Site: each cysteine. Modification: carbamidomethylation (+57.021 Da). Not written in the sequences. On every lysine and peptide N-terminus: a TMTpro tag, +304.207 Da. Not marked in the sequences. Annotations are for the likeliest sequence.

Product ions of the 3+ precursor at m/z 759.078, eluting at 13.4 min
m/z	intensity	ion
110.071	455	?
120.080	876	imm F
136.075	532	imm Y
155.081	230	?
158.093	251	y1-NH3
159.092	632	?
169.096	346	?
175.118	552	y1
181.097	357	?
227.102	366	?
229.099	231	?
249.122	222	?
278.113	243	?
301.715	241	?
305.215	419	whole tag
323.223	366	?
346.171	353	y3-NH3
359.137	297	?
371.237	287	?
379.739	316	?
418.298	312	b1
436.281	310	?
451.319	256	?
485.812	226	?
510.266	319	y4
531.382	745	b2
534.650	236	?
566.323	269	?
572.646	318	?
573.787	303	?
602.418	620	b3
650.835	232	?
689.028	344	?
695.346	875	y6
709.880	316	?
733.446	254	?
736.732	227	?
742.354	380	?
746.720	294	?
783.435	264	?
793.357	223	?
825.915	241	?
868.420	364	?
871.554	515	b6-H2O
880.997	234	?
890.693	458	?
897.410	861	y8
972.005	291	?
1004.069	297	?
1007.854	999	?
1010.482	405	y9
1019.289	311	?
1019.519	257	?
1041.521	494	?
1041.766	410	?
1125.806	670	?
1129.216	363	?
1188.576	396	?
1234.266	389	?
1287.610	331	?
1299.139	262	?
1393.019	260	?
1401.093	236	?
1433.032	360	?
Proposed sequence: ILASSLVYNISDGQFTSR - 0.99
Monoisotopic mass: 2274.2181 Da; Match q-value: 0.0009; Source protein: Isoform 5 of Probable E3 ubiquitin-protein ligase HECTD4 (HECTD4, Q9Y4D8-5); Protein positions: 563-580; Protein's organism: Homo sapiens; Neutral mass: 2274.212 Da; Residues the ladder does not order: S4-N9, S11-D12, G13-Q14, F15-S17

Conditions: The biological source of the sample is Homo sapiens. The sample: run type: fraction series; material: spinal cord tissue; extract: high-pH reversed-phase peptide fraction; fraction: 25. The proteins underwent trypsin digestion. MS2 spectra: HCD, acquired on Orbitrap Astral.